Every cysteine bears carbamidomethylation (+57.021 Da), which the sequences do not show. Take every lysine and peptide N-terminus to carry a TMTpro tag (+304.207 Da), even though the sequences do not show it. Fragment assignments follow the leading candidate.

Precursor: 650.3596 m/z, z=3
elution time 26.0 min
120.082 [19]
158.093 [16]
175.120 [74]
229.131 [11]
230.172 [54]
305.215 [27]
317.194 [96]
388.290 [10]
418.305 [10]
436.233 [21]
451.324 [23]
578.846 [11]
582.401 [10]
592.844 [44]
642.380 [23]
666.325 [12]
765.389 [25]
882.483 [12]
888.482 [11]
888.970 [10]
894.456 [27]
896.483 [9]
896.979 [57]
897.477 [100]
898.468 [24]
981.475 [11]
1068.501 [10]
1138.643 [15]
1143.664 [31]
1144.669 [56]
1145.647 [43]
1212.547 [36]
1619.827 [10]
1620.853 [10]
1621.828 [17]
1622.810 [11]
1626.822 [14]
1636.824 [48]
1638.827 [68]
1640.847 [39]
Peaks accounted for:
175.120 → y1 +R
317.194 → y3 +AA
666.325 → y6 +FSD
765.389 → y7 +V
981.475 → y9 +SE
1068.501 → y10 +S
1212.547 → y12 +GS
592.844 → b6++
642.380 → b7++ +V
158.093 → y1-NH3
229.131 → y2-NH3
120.082 → F immonium
305.215 → whole tag
Candidate: KGSSSEVFSDAAR - almost certain, 99%
Mods: only the fixed ones
Molecular formula: C71[13C]14H139N19[15N]4O28
Theoretical neutral mass: 1948.0511 Da
Explained intensity: 35%
Bond coverage: 7 of 12
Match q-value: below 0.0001
Order not fixed by the main ion series: G2-S3, S5-E6, F8-D10

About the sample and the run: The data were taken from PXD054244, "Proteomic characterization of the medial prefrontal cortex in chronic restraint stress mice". Sample organism: Mus musculus. The sample: material: medial prefrontal cortex. The proteins were cleaved with trypsin. MS instrument: Orbitrap Fusion Lumos.